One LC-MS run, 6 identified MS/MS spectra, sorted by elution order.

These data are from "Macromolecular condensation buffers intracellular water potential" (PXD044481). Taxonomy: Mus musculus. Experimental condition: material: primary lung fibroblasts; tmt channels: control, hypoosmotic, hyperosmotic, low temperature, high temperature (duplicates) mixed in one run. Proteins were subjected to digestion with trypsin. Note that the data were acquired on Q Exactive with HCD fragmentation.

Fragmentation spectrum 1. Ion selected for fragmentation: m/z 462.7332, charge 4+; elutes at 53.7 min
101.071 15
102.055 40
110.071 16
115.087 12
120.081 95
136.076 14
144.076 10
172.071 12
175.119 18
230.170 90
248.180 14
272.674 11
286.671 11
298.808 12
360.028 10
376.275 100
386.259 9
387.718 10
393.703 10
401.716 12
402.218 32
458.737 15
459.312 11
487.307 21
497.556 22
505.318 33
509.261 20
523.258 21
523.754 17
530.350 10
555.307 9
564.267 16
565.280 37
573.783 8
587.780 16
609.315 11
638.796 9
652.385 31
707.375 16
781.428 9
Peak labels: 102.06 = imm(E) | 120.08 = imm(F) | 230.17 = intact tag | 286.67 = b(3)^2 | 376.28 = y(1) | 401.72 = b(5)^2 | 458.74 = b(6)^2 | 523.26 = b(7)^2 | 523.75 = y(6)^2 | 555.31 = b(3)-NH3 | 587.78 = b(8)^2 | 638.80 = y(8)^2
Peptide call: [TMT6plex]-RGETENEEFEK[TMT6plex] plus a sodium ion in place of a proton (+21.982 Da), site not determined [90%]

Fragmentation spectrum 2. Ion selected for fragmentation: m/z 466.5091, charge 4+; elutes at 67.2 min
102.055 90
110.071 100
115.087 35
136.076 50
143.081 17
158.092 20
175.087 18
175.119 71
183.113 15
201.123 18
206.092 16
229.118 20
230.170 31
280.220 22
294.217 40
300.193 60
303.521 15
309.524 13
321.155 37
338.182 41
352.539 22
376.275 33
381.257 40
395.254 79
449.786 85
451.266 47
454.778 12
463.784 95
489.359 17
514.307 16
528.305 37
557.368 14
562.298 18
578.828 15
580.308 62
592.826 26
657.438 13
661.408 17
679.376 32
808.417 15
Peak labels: 102.06 = imm(E) | 110.07 = imm(H) | 136.08 = imm(Y) | 158.09 = y(1)-NH3 | 175.12 = y(1) | 201.12 = int(EV-CO) | 229.12 = int(EV) | 230.17 = intact tag | 294.22 = b(1)^2 | 309.52 = b(3)^3 | 321.16 = y(2)-NH3 | 338.18 = y(2) | 352.54 = b(4)^3 | 395.25 = b(2)^2 | 451.27 = y(3) | 454.78 = b(3)-H2O^2 | 463.78 = b(3)^2 | 528.31 = b(4)^2 | 562.30 = y(4)-H2O | 580.31 = y(4) | 592.83 = b(5)^2 | 679.38 = y(5) | 808.42 = y(6)
Peptide call: [TMT6plex]-K[TMT6plex]W[Oxidation]HEEVEIYR [90%]

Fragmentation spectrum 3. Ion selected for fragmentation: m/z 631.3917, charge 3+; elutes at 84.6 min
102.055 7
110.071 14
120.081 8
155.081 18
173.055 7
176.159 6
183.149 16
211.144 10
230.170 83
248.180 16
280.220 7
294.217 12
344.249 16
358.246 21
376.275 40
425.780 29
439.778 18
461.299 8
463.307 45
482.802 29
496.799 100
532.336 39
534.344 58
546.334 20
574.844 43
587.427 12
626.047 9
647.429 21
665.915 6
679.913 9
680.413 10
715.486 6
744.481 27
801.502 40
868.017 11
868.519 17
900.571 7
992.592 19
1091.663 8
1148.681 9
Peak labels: 155.08 = int(GP) | 183.15 = int(PL-CO) | 211.14 = int(PL) | 230.17 = intact tag | 294.22 = b(1)^2 | 358.25 = b(2)^2 | 376.28 = y(1) | 439.78 = b(3)^2 | 463.31 = y(2) | 496.80 = b(4)^2 | 534.34 = y(3) | 546.33 = b(5)^2 | 574.84 = b(6)^2 | 587.43 = b(1) | 647.43 = y(4) | 679.91 = b(8)^2 | 680.41 = b(8)^2 13C | 715.49 = b(2) | 744.48 = y(5) | 801.50 = y(6) | 900.57 = y(7) | 992.59 = b(4) | 1091.66 = b(5) | 1148.68 = b(6)
Peptide call: [TMT6plex]-K[TMT6plex]QYNVGPLASK[TMT6plex] [99%]

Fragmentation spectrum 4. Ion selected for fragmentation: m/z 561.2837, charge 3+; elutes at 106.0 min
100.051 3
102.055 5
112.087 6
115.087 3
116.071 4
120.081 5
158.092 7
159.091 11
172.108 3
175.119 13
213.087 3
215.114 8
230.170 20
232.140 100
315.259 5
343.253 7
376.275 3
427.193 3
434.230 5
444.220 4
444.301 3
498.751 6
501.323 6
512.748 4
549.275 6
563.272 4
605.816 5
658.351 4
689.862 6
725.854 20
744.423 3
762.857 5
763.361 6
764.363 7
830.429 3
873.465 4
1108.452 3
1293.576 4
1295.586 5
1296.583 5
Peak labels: 102.06 = imm(E) | 112.09 = imm(R-NH3) | 158.09 = y(1)-NH3 | 159.09 = imm(W) | 175.12 = y(1) | 213.09 = int(PD) | 215.11 = y(2)-NH3 | 230.17 = intact tag | 232.14 = y(2) | 315.26 = a(1) | 343.25 = b(1) | 427.19 = y(4)-NH3 | 444.22 = y(4) | 444.30 = b(2) | 501.32 = b(3) | 658.35 = y(6) | 744.42 = b(5) | 873.47 = b(6)
Peptide call: [TMT6plex]-ITGWGEETLPDGR and a sodium ion in place of a proton (+21.982 Da), position not fixed by the fragments [90%]

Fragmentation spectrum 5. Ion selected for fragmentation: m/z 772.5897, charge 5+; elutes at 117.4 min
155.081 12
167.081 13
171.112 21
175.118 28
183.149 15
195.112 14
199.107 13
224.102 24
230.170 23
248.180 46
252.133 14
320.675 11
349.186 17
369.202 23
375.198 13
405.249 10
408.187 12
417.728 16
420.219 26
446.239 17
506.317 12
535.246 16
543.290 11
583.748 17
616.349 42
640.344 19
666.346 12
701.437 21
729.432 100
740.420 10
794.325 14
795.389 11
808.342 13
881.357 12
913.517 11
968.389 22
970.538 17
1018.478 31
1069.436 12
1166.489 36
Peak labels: 155.08 = int(GP) | 171.11 = int(GL) | 175.12 = y(1) | 195.11 = int(PP) | 199.11 = int(PT) | 230.17 = intact tag | 252.13 = int(GPP) | 349.19 = int(GPPP) | 405.25 = int(PPPI) | 420.22 = y(4) | 446.24 = int(PPPPG) | 535.25 = y(5) | 543.29 = int(PPPPPG) | 583.75 = y(12)^2 | 616.35 = b(4) | 701.44 = a(5) | 729.43 = b(5) | 794.33 = y(8) | 881.36 = y(9) | 913.52 = b(7) | 968.39 = y(10) | 970.54 = b(8) | 1069.44 = y(11) | 1166.49 = y(12)
Peptide call: [TMT6plex]-ELSGLPSGPSVGSGPPPPPPGPPPPPIPTSSGSDDSASR as its M+1 isotope [90%]

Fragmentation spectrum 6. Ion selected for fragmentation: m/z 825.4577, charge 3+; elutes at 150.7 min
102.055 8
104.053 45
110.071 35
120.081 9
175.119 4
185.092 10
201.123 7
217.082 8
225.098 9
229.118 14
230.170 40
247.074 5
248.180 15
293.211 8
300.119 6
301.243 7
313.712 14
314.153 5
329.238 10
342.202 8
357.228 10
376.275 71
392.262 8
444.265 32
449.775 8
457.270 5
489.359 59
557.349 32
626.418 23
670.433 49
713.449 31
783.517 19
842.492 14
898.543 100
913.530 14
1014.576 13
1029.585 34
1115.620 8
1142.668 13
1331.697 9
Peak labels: 102.06 = imm(E) | 104.05 = imm(M) | 110.07 = imm(H) | 201.12 = int(LS) | 217.08 = int(SE) | 225.10 = int(SH) | 229.12 = int(DI) | 230.17 = intact tag | 247.07 = int(DM) | 301.24 = a(1) | 313.71 = y(3)^2 | 329.24 = b(1) | 342.20 = int(DIL) | 357.23 = y(4)^2 | 376.28 = y(1) | 444.27 = b(2) | 457.27 = y(6)^2 | 489.36 = y(2) | 557.35 = b(3) | 626.42 = y(3) | 670.43 = b(4) | 713.45 = y(4) | 783.52 = b(5) | 842.49 = y(5) | 898.54 = b(6) | 913.53 = y(6) | 1014.58 = y(7) | 1029.59 = b(7) | 1115.62 = y(8) | 1142.67 = b(8) | 1331.70 = y(10)
Peptide call: [TMT6plex]-VDILLDMLSETTAESHLK[TMT6plex] as its M+1 isotope [99%]